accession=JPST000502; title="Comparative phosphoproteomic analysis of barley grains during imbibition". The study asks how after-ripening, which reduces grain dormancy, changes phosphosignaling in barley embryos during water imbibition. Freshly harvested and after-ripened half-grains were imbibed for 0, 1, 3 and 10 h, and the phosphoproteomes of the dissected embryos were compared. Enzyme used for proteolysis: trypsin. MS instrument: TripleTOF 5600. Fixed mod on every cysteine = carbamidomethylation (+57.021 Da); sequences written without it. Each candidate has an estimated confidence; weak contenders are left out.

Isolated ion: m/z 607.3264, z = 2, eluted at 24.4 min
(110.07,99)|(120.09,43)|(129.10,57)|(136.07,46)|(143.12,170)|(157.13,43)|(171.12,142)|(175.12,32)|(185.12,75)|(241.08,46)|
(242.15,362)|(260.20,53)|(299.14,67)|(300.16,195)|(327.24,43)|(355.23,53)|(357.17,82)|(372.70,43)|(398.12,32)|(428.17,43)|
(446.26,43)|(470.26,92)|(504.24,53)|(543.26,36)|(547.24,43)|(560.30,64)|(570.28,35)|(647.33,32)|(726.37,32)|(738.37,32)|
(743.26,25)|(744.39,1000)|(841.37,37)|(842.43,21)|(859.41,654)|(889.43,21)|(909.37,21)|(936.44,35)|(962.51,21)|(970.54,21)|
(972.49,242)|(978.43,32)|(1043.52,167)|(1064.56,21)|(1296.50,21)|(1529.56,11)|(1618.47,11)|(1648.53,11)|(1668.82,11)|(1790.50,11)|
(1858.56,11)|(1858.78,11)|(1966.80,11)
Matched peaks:
y2 +LK 260.20
y4 +EG 446.26
y5 +N 560.30
y6 +S 647.33
y7 +P 744.39
y7^2 372.70
y8 +D 859.41
y9 +L 972.49
y10 +A 1043.52
b2 +GL 171.12
b3 +A 242.15
b5 +LD 470.26
y1-18 129.10
y7-18 726.37
b10-18 936.44
a2 143.12
Top hit: GLALDPSNEGLK - firm, 99%
Modifications: none
Bonds covered: 8 of 11
Precursor neutral mass: 1212.638 Da
Stretches of unproven order: G1-L2, E9-G10, L11-K12